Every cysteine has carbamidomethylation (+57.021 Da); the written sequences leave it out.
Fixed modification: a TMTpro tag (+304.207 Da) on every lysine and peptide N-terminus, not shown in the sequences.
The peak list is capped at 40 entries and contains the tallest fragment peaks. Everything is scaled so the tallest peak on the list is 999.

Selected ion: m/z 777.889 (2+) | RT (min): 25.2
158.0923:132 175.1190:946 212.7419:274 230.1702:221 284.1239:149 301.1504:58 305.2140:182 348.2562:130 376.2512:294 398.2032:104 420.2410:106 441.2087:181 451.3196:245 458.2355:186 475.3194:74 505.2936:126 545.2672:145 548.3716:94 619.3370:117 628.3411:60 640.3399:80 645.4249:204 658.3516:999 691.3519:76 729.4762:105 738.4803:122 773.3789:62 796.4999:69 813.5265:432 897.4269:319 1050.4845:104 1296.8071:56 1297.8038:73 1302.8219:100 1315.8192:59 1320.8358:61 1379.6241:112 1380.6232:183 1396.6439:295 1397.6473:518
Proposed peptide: AENYDISPADR (confidence 99%)
Molecular formula: C60[13C]7H104N16[15N]2O24
From protein: Ubiquitin-like modifier-activating enzyme 1 (Uba1, Q5U300)
Precursor neutral mass: 1553.763 Da
Peak annotations:
y6+ 658.3516
y1+ 175.1190
b5+ 897.4269
b1+ 376.2512
y4+ 458.2355
cleaved tag 305.2140
y4-NH3+ 441.2087
internal-PAD 284.1239
y5+ 545.2672
y1-NH3+ 158.0923
a1+ 348.2562
b2+ 505.2936
b3+ 619.3370
y9+ 1050.4845
y6-H2O+ 640.3399
y7+ 773.3789

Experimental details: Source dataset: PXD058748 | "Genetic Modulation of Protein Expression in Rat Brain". Sample: Rattus norvegicus. Sample conditions: material: whole brain. The protein sample was treated with trypsin for digestion. Data were collected with HCD fragmentation on Orbitrap Fusion.